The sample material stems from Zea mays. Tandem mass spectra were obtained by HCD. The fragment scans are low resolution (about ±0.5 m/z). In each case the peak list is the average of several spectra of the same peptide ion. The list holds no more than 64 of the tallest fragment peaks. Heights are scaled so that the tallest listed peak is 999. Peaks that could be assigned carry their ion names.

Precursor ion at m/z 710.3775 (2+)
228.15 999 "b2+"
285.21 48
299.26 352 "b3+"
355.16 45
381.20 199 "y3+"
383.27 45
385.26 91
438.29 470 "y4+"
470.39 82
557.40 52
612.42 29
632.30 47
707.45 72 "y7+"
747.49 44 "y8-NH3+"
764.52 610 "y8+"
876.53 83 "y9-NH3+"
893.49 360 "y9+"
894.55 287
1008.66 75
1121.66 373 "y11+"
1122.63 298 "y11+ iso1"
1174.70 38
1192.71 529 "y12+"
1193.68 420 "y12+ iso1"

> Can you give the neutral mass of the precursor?
It comes to 1418.740 Da, via (m/z − 1.00728) × 2.

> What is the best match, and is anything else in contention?
NLADLEGVVAGYAK, 99%